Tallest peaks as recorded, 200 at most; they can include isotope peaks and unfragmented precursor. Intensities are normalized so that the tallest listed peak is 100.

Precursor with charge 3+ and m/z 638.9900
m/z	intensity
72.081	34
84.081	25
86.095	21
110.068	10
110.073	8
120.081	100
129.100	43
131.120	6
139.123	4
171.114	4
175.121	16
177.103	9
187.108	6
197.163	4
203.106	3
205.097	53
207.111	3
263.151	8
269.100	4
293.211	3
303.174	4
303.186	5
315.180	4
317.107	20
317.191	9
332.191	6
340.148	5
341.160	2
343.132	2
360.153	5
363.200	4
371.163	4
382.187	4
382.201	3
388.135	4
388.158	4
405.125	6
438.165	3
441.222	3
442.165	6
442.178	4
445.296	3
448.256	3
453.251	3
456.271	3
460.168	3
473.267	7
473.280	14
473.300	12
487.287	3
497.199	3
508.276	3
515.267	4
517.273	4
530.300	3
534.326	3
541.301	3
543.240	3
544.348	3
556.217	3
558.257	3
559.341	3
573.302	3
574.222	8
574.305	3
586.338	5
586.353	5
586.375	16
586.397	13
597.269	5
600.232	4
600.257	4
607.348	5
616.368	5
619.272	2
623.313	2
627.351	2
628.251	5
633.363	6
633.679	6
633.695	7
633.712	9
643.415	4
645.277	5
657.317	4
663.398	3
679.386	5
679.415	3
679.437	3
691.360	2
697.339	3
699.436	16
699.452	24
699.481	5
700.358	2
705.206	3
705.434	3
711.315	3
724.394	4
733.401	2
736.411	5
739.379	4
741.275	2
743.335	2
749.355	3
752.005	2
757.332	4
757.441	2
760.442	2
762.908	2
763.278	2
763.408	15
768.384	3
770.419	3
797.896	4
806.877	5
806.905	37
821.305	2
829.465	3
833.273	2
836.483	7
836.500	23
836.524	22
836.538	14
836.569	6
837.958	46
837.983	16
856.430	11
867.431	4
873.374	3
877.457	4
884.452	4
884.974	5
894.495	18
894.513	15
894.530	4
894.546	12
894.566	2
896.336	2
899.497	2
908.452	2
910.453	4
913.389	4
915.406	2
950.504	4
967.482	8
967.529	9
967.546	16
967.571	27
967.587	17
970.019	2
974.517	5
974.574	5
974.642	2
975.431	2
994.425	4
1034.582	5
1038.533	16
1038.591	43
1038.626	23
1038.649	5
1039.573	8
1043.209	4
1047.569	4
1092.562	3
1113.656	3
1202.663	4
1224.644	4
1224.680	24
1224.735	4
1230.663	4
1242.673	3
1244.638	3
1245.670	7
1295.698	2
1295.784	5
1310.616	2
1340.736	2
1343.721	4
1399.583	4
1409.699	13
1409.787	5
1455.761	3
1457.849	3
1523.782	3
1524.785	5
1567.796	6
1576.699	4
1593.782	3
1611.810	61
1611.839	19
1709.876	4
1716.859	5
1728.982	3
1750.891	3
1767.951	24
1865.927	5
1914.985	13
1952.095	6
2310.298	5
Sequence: FGVSDNAWAMHLLGLQR, 0.99
Monoisotopic mass: 1913.9570 Da | Intensity explained: 33% | Order not shown by the fragments: D5-N6, G14-L15
Identified fragments:
72.081 → Imm-V
86.095 → Imm-L/I
110.073 → Imm-H
120.081 → Imm-F
175.121 → y1
177.103 → a2
205.097 → b2
303.174 → y2
473.280 → y4
586.375 → y5
600.257 → b11-NH3²⁺
699.452 → y6
762.908 → y13²⁺
797.896 → b15-H2O²⁺
806.905 → b15²⁺
836.500 → y7
884.452 → y16²⁺
967.546 → y8
1038.591 → y9
1224.680 → y10
1295.698 → y11
1524.785 → y13
1593.782 → y14-H2O
1611.810 → y14
1750.891 → y16-NH3
Likely also present: KLTTDVQRPYAVVLGGAK (3+), giving y4 332.191, y6 544.348, y7 643.415, y10 974.574, b10 1202.663

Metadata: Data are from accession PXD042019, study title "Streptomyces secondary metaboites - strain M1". Origin (species): Streptomyces globisporus. Sample conditions: strain: M1 (rhizosphere isolate); material: mycelium (intracellular proteins); time: 3 days; extract: tryptic/Lys-C peptides of TCA-precipitated protein. Cleavage enzyme: trypsin. Which instrument? TripleTOF 5600.